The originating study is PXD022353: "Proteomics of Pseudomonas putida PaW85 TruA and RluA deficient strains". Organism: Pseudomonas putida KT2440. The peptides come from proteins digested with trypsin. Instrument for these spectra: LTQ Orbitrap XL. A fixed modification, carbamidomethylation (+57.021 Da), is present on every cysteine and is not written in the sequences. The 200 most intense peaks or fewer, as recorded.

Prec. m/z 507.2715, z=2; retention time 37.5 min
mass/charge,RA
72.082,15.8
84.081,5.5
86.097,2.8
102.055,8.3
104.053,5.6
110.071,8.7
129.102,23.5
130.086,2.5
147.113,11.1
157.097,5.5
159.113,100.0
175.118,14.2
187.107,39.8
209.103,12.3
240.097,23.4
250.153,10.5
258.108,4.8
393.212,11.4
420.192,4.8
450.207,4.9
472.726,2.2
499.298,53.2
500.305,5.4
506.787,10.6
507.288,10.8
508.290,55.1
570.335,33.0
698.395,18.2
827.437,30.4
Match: SVEQAPVQR, 99%
Theoretical neutral mass: 1012.5302 Da; Mass error: -1.7 ppm; Matched intensity: 67%; Backbone bonds with an ion: 5 of 8; Organism: Pseudomonas putida; Precursor neutral mass: 1012.528 Da; Residues the ladder does not order: S1-V2, P6-Q8
Annotation:
m/z 72.082: imm(V)
m/z 102.055: imm(E)
m/z 159.113: a2
m/z 175.118: y1
m/z 187.107: b2
m/z 240.097: EQ-18 internal
m/z 250.153: y4^2
m/z 258.108: EQ internal
m/z 499.298: y4
m/z 500.305: y4 iso1
m/z 570.335: y5
m/z 698.395: y6
m/z 827.437: y7